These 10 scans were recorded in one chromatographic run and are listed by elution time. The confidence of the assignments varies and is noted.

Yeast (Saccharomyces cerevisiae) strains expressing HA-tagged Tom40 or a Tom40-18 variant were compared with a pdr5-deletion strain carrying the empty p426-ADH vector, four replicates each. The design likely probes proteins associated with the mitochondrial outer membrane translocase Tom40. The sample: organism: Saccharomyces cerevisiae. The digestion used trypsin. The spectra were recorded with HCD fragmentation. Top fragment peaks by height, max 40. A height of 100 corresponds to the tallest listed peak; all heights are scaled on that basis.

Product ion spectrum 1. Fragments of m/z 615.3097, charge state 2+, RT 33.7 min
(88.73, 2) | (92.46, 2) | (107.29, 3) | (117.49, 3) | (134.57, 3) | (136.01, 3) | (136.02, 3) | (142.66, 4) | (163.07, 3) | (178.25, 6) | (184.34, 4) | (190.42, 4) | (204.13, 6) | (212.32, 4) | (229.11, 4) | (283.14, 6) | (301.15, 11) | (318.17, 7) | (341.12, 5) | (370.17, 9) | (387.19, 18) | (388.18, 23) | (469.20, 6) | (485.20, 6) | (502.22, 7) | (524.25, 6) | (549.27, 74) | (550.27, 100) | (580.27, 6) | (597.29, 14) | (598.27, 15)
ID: none found

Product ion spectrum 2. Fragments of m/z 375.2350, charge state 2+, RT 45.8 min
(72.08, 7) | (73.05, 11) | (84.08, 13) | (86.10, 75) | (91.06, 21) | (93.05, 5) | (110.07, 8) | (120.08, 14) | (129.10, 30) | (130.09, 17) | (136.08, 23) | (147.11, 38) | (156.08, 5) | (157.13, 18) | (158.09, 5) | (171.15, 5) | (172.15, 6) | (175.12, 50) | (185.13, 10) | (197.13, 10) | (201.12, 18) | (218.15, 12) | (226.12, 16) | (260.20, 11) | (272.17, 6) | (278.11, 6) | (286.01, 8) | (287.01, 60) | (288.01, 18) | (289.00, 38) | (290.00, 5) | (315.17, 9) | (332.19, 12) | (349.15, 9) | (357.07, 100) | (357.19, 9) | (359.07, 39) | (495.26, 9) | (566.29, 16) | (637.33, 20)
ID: unassigned

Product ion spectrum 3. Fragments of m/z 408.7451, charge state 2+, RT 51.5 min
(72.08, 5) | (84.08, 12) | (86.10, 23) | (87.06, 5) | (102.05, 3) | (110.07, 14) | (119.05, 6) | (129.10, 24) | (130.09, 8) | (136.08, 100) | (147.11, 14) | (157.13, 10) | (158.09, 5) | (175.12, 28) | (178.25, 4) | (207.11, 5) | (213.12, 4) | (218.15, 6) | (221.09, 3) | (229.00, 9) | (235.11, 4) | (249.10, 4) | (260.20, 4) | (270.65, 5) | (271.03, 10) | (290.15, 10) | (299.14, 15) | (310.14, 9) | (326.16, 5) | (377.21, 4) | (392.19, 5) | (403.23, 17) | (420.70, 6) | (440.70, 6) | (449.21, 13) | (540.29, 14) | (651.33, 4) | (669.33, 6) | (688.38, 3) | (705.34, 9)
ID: KIDLEAK
Confidence in the match: 45%
Competing matches: none close
Matched peaks: 84.08 (immonium K-NH3) | 86.10 (immonium L/I) | 102.05 (immonium E) | 129.10 (y1-H2O) | 130.09 (y1-NH3) | 147.11 (y1) | 218.15 (y2) | 688.38 (y6)

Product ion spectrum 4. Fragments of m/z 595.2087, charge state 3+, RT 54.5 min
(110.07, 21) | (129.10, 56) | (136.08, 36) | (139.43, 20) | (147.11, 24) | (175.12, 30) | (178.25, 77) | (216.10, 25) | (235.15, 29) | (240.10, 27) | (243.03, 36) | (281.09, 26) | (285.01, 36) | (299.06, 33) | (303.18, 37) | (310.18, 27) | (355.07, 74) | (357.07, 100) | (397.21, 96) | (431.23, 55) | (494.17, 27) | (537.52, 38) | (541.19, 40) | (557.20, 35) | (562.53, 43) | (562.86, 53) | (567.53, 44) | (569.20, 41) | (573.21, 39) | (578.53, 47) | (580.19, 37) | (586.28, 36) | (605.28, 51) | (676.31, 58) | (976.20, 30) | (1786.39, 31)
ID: unassigned

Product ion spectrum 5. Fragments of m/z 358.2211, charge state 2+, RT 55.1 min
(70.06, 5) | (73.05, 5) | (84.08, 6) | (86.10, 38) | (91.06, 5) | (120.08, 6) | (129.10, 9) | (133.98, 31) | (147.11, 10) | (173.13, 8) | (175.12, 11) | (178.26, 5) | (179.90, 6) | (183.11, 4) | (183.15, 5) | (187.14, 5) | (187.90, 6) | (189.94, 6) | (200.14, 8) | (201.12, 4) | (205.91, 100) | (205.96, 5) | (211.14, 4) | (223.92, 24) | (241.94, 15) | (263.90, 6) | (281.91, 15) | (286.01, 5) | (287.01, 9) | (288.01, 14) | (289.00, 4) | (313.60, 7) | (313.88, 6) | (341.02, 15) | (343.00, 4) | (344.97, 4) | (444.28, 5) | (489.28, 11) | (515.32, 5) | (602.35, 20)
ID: ISASPLK
Confidence in the match: 60%
Competing matches: none close
Matched peaks: 70.06 (immonium P) | 84.08 (immonium K-NH3) | 86.10 (immonium L/I) | 129.10 (y1-H2O) | 147.11 (y1) | 173.13 (a2) | 183.11 (b2-H2O) | 201.12 (b2) | 444.28 (y4) | 515.32 (y5) | 602.35 (y6)

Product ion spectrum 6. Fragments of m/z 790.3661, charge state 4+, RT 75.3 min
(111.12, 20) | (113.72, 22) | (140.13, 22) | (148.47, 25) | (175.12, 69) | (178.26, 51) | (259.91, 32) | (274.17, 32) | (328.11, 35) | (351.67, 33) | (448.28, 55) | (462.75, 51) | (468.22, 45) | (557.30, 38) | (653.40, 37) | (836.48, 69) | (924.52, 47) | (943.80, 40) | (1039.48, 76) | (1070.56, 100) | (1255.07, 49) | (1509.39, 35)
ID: unidentified

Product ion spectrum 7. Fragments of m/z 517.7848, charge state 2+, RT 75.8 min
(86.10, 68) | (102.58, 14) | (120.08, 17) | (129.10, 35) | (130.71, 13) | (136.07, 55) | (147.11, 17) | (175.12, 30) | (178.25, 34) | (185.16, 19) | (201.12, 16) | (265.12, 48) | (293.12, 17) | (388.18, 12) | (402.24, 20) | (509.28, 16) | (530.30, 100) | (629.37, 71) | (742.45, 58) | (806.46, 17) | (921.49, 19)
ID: EYLVQNLR
Confidence in the match: 95%
Competing matches: none close
Mods: none; Monoisotopic mass: 1033.5556 Da; Precursor mass error: -0.6 ppm; Share of listed intensity explained: 69%
Matched peaks: 86.10 (immonium L/I) | 136.07 (immonium Y) | 175.12 (y1) | 265.12 (a2) | 293.12 (b2) | 388.18 (b3-H2O) | 402.24 (y3) | 530.30 (y4) | 629.37 (y5) | 742.45 (y6)

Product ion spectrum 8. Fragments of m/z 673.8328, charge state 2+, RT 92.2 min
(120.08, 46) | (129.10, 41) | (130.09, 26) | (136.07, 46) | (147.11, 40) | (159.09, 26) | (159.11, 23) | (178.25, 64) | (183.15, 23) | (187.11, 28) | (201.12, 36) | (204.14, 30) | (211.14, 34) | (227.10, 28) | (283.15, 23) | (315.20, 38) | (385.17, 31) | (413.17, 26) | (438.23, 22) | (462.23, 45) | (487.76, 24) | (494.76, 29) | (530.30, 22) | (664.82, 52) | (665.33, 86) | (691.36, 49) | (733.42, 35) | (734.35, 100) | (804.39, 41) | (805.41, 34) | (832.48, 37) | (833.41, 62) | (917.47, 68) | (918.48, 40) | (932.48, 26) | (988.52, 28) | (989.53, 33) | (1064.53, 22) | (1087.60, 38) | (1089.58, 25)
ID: QSDVLNDIWEK
Confidence in the match: 85%
Competing matches: none close
Mods: none; Monoisotopic mass: 1345.6514 Da; Precursor mass error: -0.3 ppm; Share of listed intensity explained: 30%
Matched peaks: 129.10 (y1-H2O) | 130.09 (y1-NH3) | 147.11 (y1) | 159.09 (immonium W) | 413.17 (b4-NH3) | 462.23 (y3) | 664.82 (p-H2O 2+) | 665.33 (p-NH3 2+) | 804.39 (y6) | 917.47 (y7)

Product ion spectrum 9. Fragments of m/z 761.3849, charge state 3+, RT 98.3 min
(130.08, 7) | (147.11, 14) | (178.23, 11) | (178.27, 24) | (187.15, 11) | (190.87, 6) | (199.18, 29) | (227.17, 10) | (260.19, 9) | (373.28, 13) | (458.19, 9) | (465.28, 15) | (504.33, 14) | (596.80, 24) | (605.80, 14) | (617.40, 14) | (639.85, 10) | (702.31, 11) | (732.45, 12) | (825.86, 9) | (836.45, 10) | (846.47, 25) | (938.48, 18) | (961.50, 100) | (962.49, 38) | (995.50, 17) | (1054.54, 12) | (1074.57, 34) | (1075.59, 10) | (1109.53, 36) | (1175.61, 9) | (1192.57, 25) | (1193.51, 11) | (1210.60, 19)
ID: none found

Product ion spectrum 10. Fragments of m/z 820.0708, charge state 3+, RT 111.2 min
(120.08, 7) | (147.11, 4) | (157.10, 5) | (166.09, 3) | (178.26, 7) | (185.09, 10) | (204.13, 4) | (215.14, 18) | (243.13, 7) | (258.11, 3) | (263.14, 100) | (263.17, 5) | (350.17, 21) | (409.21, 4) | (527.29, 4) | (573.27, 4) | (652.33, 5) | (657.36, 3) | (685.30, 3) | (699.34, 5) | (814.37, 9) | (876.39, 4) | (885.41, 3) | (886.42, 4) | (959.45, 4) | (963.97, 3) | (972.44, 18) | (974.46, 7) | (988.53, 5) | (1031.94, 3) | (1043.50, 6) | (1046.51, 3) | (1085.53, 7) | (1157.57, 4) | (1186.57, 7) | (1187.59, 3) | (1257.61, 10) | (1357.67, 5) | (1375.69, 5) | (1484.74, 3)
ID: unassigned